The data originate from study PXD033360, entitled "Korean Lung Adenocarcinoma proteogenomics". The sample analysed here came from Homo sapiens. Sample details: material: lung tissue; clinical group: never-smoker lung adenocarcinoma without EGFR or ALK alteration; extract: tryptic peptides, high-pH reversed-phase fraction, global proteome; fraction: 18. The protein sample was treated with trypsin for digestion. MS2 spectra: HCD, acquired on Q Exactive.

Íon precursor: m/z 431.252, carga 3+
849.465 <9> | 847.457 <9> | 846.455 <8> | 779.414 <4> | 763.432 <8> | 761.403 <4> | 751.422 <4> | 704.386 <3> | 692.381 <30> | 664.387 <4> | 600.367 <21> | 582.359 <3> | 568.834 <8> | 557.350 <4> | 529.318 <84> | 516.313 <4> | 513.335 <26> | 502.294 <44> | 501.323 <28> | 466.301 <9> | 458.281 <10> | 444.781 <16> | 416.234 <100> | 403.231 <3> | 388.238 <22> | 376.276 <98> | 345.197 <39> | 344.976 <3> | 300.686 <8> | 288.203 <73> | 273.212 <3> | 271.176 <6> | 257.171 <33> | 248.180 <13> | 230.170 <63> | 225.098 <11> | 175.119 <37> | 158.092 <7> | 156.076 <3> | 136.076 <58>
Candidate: (tmt)-DAIYSHK(tmt) (confidence 99%)
Molecular formula: C53[13C]8H96N12[15N]2O16
Calculated mass: 1290.7338 Da
Matched intensity: 70%
Backbone bonds with an ion: 6 of 6
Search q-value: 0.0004
Protein: Zinc finger CCCH-type antiviral protein 1 (ZC3HAV1, Q7Z2W4)
Precursor neutral mass: 1290.734 Da
Residues whose order the peaks leave open: none
Ion assignments:
* 416.234 = b2
* 376.276 = y1
* 529.318 = b3
* 230.170 = cleaved tag
* 136.076 = immonium Y
* 345.197 = b1
* 257.171 = y2^2+
* 692.381 = b4
* 501.323 = a3
* 513.335 = y2
* 388.238 = a2
* 600.367 = y3
* 225.098 = internal SH
* 300.686 = y3^2+
* 763.432 = y4
* 761.403 = b5-H2O
* 779.414 = b5
* 751.422 = a5
* 664.387 = a4
* 582.359 = y3-H2O